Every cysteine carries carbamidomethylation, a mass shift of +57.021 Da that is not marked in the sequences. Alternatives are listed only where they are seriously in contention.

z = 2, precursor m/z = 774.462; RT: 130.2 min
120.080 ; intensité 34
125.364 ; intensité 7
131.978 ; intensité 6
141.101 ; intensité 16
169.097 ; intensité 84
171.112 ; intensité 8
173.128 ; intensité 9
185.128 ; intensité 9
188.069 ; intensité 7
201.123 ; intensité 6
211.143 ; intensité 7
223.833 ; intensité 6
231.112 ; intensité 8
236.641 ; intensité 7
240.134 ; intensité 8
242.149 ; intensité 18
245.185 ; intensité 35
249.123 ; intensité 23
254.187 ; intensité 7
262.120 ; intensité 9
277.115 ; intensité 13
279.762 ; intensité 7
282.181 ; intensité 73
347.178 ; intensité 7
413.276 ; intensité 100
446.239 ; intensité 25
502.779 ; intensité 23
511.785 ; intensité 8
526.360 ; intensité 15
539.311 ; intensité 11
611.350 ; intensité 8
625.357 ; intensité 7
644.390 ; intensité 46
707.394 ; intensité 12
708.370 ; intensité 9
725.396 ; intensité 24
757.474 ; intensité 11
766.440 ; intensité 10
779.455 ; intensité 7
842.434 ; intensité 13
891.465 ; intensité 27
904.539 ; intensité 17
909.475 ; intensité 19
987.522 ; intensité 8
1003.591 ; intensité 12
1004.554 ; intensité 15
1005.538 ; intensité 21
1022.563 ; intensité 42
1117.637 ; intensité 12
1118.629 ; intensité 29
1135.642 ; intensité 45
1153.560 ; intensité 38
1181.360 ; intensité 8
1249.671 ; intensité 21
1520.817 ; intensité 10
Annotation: 245.185 = y2, 413.276 = y4, 526.360 = y5, 242.149 = b2, 611.350 = b5, 725.396 = b6, 909.475 = b8, 1022.563 = b9, 1135.642 = b10, 708.370 = b6-NH3, 891.465 = b8-H2O, 1004.554 = b9-H2O, 1005.538 = b9-NH3, 1117.637 = b10-H2O, 1118.629 = b10-NH3, 141.101 = internal-PA-CO, 169.097 = internal-PA, 173.128 = internal-SL-CO, 185.128 = internal-AL, 201.123 = internal-SL, 211.143 = internal-LP, 282.181 = internal-LPA
Peptide call: QIIQQNPSLLPALL
Conf.: 0.99
Chemical formula: C71H122N18O20
Theoretical neutral mass: 1546.9083 Da
Cleavages seen: 7 of 13
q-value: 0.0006
From protein: UV excision repair protein RAD23 homolog B (RAD23B, P54727)
Taxon: Homo sapiens
Cleavage: one end was not made by the enzyme
Order not fixed by the main ion series: Q1-I2, I3-Q5, P7-S8, P11-A12

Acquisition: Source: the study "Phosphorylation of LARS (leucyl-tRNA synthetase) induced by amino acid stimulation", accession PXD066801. Source species: Homo sapiens. Sample details: strain: HEK293T; material: cells; genotype: overexpression of FLAG-tagged LARS; extract: anti-FLAG affinity purification, in-gel digest of LARS band. Proteolysis: trypsin. Note that the instrument was Orbitrap Eclipse.